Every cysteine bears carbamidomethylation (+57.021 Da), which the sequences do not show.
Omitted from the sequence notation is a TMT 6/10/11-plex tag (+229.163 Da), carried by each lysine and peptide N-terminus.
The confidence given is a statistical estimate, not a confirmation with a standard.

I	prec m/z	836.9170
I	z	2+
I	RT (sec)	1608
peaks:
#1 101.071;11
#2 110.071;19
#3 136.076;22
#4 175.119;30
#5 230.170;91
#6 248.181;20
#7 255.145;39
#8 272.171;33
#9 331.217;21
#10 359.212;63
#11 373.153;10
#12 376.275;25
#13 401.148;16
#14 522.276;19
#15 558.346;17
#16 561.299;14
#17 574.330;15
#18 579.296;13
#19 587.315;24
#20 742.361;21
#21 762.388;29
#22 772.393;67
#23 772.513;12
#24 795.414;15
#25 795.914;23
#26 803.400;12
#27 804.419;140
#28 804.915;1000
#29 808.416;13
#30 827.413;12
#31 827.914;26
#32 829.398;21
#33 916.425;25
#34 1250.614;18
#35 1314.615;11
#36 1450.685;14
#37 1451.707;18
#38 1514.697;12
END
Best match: EYGYSSPM(ox)QIPR
Estimated probability: 0.99
Modifications: oxidation on M8 | Molecular formula: C71[13C]4H114N17[15N]O23S | Mass error: +3.9 ppm | Share of listed intensity explained: 74% | Bonds covered: 8 of 11 | From protein: Large ribosomal subunit protein uL5 (rplE, A0A6P1ZE47) | Location: 19-30
Explained peaks:
- Imm-Q, 101.07
- Imm-Y, 136.08
- y_1, 175.12
- tag ion, 230.17
- y_2-NH3, 255.15
- y_2, 272.17
- a_1, 331.22
- b_1, 359.21
- b_2, 522.28
- b_3, 579.30
- b_4, 742.36
- p-CH4SO++, 804.92
- y_7-NH3, 827.41
- p-H2O++, 827.91
- b_5, 829.40
- b_6, 916.43
- y_11-CH4SO, 1250.61
- y_11, 1314.62

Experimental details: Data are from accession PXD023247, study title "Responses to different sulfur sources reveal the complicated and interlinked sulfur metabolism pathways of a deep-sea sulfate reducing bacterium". The sample is from Oceanidesulfovibrio marinus. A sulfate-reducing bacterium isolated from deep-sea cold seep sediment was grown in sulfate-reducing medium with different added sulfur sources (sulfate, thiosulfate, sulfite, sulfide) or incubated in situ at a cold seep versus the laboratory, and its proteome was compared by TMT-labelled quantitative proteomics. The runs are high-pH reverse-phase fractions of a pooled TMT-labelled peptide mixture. Sample details: run type: fraction series; strain: CS1; material: cells. The proteins were cleaved with trypsin. Note that the data were acquired on Q Exactive Plus with HCD fragmentation.